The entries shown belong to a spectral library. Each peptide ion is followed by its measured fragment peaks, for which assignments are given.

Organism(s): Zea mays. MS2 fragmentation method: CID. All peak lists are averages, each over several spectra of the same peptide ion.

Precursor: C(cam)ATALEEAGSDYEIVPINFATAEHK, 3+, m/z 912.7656
333.116; 15 b3 / 386.143; 14 b4-18 / 404.153; 18 b4 / 489.241; 11 a5 / 499.227; 7 b5-18 / 517.235; 28 b5 / 552.186; 10 / 564.287; 81 y10^2+ /
585.290; 8 y5 / 613.821; 21 y11^2+ / 628.266; 7 b6-18 / 634.749; 10 / 646.277; 25 b6 / 656.326; 11 y6 / 670.362; 6 y12^2+ / 699.270; 27 /
736.305; 10 / 755.812; 24 / 764.335; 11 / 775.318; 25 b7 / 803.394; 10 y7 / 805.345; 13 / 835.370; 9 / 846.353; 27 b8 /
903.375; 10 b9 / 906.752; 13 precursor-18^3+ / 917.437; 22 y8 / 945.953; 26 y17^2+ / 964.413; 9 / 981.470; 22 y18^2+ / 990.407; 7 b10 / 1030.519; 8 y9 /
1045.992; 25 y19^2+ / 1093.456; 8 / 1105.432; 14 b11 / 1110.512; 36 y20^2+ / 1127.570; 100 y10 / 1167.053; 16 y21^2+ / 1202.570; 11 y22^2+ / 1226.637; 15 y11 /
1253.095; 12 y23^2+ / 1397.535; 14 b13
Chance of being right: 0.99